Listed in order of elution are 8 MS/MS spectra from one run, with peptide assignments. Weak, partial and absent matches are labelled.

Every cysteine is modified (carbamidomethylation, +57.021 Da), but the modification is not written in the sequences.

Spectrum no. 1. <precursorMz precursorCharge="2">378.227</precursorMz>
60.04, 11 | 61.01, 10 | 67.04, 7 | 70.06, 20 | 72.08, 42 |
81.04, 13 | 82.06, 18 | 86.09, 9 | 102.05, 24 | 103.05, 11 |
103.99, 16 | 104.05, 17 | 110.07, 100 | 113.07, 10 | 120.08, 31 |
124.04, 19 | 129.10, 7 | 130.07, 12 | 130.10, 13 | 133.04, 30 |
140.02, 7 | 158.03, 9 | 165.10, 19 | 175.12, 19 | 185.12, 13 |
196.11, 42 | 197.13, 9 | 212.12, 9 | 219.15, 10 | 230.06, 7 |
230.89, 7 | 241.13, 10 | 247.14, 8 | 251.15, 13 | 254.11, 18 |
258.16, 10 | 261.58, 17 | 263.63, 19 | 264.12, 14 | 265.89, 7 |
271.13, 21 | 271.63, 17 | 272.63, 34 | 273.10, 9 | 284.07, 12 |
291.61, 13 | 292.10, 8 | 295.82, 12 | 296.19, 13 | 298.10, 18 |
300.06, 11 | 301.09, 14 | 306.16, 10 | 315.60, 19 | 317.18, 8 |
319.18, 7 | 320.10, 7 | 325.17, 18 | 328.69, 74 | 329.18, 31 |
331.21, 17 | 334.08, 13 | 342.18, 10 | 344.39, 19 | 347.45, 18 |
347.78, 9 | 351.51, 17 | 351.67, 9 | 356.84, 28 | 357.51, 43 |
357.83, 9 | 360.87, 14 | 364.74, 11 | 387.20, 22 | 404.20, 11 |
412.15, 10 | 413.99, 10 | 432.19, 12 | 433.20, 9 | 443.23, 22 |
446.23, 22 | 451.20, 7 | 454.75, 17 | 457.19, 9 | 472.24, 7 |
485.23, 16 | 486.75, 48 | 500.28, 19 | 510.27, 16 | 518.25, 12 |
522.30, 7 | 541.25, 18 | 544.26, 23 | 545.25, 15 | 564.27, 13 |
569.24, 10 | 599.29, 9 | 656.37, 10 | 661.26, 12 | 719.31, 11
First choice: VPIDVGR (confidence 35%); else VPIDGVR (confidence 30%)
More than one sequence is compatible with the scan.
Peak identities for the first candidate: {"y6^2+": 328.69, "V immonium": 72.08, "y4": 446.23, "P immonium": 70.06, "y1": 175.12, "y3": 331.21, "y6": 656.37, "b2": 197.13, "L/I immonium": 86.09}

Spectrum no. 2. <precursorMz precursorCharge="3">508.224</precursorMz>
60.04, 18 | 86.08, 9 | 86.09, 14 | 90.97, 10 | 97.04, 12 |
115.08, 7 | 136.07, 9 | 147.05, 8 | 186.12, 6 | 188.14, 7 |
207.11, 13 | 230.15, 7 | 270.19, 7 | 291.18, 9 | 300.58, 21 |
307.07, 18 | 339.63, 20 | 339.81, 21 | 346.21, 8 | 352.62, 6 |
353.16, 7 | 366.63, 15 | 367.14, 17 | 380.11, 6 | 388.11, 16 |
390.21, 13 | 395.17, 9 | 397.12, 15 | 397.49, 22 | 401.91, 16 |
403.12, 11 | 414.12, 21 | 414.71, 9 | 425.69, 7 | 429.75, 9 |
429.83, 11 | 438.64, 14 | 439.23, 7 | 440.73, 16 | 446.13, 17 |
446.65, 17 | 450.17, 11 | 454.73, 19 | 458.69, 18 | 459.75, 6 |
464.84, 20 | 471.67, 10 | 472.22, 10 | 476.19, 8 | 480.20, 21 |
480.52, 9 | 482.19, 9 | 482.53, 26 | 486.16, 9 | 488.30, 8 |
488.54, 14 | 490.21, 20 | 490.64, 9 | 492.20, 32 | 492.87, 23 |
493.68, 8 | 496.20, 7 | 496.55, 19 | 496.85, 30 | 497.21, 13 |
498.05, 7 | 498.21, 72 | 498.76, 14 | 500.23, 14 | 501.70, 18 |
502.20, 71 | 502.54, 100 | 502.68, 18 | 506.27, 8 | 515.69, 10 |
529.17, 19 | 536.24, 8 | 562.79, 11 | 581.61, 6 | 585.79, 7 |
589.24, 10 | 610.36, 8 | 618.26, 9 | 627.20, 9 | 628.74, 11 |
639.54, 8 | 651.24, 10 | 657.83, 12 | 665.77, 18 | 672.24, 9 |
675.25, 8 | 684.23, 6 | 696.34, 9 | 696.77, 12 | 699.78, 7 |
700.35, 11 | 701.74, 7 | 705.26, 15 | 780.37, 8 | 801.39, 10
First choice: not identified

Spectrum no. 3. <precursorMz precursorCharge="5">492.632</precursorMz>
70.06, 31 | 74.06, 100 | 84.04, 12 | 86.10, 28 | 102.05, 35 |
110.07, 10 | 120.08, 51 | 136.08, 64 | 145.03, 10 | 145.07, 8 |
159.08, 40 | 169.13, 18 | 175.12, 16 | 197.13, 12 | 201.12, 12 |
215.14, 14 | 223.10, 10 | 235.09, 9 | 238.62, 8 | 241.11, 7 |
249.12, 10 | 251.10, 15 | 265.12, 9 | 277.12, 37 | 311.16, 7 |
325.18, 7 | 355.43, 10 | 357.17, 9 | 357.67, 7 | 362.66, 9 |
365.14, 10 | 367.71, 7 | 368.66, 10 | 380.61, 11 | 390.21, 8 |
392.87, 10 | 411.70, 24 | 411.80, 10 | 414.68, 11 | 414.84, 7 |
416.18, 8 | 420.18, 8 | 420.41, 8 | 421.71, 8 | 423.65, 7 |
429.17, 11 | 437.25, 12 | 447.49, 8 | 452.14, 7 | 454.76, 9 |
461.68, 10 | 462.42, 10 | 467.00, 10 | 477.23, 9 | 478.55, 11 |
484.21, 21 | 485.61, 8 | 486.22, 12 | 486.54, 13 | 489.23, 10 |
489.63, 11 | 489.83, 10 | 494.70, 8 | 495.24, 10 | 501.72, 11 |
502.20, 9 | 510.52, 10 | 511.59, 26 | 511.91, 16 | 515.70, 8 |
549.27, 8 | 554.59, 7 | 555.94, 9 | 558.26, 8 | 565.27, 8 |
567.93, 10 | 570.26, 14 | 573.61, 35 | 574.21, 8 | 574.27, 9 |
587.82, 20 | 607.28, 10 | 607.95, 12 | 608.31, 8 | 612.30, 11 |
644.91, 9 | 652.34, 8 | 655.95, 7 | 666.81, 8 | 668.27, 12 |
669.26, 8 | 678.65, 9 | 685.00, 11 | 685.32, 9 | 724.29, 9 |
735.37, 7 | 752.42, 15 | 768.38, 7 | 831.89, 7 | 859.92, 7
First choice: FELSYTGEDNEEHRPVMIHR (confidence 85%)
Cleavages seen: 11 of 19
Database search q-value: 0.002
Species: Haloferax mediterranei
Peak identities: {"T immonium": 74.06, "Y immonium": 136.08, "F immonium": 120.08, "b2": 277.12, "y14^3+": 573.61, "E immonium": 102.05, "P immonium": 70.06, "L/I immonium": 86.10, "y12^3+": 511.59, "y9^2+": 587.82, "y1": 175.12, "y6": 752.42, "E-H2O immonium": 84.04, "y15^3+": 607.28, "a2": 249.12, "p-NH3^5+": 489.23, "H immonium": 110.07, "b4": 477.23, "y7^2+": 454.76, "b3": 390.21, "y10^2+": 652.34, "y14^2+": 859.92}

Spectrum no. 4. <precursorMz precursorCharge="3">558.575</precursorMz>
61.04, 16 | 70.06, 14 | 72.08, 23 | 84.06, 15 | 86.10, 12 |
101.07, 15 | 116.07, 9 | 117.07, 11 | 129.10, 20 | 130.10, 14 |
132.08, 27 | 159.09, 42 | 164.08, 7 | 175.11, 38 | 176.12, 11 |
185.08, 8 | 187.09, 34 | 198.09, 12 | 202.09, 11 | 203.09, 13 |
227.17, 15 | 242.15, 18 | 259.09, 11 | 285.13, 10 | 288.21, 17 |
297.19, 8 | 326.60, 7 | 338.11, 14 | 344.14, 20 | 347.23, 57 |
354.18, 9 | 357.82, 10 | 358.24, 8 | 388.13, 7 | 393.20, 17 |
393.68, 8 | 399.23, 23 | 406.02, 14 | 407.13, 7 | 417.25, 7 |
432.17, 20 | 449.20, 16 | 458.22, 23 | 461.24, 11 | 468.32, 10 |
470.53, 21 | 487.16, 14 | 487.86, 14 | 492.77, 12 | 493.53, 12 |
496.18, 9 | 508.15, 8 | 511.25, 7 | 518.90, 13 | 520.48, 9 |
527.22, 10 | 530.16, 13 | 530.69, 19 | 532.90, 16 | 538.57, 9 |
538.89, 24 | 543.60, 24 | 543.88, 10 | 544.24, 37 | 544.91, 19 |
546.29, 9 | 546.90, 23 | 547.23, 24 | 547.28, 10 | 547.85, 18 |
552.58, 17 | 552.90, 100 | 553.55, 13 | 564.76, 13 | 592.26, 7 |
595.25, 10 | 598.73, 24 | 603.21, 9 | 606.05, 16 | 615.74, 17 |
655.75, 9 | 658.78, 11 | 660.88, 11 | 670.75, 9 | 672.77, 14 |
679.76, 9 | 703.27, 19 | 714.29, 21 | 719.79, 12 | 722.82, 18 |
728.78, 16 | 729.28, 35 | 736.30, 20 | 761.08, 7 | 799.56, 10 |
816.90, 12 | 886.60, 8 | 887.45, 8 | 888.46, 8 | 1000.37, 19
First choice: no peptide assigned

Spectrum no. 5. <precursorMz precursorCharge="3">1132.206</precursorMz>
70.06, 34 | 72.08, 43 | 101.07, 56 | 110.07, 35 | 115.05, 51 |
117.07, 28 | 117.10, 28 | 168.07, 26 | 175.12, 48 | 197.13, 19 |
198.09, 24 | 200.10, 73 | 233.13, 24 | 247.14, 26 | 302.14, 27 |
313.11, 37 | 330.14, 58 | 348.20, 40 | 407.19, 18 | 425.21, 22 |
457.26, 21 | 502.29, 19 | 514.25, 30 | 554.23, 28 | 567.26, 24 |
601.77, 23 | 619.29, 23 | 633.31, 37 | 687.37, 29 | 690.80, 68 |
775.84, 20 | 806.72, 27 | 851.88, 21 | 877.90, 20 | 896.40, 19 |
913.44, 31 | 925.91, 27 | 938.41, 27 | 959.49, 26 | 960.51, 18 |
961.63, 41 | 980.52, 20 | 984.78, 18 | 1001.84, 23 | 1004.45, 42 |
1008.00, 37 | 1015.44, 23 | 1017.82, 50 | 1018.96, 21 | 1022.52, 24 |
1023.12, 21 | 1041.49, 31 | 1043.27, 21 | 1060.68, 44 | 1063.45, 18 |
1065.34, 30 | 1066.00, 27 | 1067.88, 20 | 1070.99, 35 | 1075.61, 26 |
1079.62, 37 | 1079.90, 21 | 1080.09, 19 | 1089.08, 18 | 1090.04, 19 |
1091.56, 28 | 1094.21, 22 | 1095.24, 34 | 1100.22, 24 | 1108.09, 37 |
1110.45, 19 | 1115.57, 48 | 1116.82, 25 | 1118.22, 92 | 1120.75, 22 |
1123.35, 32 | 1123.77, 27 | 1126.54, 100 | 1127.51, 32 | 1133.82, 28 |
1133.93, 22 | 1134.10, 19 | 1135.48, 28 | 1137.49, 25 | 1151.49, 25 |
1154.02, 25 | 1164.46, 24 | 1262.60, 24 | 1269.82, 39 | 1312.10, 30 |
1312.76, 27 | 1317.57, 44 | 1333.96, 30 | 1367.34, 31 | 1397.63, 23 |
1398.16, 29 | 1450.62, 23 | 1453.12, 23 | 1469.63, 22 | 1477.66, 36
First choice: unassigned

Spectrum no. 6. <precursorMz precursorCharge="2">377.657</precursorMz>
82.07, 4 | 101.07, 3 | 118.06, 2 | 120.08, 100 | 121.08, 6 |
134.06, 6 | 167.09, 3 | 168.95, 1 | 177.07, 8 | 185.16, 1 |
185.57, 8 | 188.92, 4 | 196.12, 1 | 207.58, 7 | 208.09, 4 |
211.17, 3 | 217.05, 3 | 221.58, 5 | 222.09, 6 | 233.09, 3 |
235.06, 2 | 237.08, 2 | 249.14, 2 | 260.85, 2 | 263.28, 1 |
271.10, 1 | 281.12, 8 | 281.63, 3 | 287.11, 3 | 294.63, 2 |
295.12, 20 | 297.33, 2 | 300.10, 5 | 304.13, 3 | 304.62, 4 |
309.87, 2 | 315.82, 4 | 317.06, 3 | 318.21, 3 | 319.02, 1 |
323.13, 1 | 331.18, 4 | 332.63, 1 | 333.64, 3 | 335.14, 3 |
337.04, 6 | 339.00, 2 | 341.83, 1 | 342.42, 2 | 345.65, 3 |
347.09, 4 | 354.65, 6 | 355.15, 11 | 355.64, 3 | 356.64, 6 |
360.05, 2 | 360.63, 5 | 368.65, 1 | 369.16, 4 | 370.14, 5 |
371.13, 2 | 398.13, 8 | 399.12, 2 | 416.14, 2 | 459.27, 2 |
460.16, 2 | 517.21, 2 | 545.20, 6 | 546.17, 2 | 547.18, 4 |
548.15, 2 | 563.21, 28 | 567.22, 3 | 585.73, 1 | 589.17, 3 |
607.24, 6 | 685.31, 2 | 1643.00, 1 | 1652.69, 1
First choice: not identified

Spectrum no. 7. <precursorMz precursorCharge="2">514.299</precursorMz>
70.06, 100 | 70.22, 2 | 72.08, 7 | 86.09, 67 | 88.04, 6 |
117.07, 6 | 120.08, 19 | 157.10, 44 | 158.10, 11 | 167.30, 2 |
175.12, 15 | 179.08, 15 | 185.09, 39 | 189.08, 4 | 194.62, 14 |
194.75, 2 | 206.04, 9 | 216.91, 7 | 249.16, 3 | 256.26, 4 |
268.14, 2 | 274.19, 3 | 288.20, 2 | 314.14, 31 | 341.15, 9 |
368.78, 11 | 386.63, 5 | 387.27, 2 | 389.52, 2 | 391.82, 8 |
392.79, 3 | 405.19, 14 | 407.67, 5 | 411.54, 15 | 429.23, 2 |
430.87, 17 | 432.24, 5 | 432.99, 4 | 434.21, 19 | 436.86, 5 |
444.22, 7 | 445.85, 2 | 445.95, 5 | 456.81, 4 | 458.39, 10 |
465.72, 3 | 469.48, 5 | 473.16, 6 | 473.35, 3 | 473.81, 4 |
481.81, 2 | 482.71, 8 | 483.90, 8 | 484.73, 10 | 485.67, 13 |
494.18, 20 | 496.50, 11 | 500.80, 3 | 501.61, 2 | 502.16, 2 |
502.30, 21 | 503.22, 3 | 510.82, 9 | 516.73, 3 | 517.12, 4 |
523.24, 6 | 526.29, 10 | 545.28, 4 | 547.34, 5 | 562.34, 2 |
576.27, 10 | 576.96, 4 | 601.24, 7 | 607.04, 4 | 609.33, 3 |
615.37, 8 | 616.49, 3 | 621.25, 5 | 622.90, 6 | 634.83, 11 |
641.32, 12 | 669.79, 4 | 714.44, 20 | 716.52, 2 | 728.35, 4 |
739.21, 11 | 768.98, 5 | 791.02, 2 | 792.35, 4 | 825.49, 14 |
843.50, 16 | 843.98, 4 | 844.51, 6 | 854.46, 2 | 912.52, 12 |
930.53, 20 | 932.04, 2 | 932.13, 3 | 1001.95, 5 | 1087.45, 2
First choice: unassigned

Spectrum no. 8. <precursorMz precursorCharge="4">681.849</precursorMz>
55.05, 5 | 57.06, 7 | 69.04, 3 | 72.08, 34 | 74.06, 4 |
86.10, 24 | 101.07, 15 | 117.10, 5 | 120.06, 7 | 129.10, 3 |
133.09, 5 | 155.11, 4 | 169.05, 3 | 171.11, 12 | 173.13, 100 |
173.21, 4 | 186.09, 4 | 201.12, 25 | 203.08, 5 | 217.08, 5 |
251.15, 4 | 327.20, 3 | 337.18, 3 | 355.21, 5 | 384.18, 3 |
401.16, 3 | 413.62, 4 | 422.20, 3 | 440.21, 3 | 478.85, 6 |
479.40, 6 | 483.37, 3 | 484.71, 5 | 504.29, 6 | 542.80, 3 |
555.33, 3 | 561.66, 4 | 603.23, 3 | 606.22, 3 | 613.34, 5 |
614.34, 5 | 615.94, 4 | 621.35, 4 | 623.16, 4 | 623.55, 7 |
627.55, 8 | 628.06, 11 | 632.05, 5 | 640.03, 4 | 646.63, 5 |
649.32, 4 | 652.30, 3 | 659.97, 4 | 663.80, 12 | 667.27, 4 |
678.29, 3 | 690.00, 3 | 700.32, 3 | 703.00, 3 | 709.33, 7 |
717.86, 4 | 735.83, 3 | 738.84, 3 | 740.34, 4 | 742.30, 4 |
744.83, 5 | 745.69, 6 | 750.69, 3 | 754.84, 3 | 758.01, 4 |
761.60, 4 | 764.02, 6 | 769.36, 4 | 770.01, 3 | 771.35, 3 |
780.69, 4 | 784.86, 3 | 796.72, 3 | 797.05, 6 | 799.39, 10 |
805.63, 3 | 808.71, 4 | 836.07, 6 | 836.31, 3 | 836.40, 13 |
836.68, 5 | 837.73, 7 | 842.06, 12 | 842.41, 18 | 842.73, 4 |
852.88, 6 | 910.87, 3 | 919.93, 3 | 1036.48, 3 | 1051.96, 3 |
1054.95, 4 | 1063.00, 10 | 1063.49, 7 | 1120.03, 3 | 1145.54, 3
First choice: no confident match

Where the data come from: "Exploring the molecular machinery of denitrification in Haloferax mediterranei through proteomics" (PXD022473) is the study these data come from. The sample derives from Haloferax mediterranei ATCC 33500. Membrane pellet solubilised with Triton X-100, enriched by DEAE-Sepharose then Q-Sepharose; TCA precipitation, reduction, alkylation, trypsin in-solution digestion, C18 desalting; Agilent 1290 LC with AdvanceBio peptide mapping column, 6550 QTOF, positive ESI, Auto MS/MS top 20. Sample conditions: strain: R-4 (ATCC 33500); material: membrane fraction (detergent micelles); genotype: wild type; treatment: anaerobic with 50 mM nitrate (denitrifying); time: 6 days anaerobic incubation; medium: 20% salt water with 0.5% yeast extract; extract: Triton X-100 solubilised membrane proteins; method: reversed-phase peptide LC, positive ESI QTOF, Auto MS/MS. Proteolysis: trypsin. Fragment ions were generated by CID.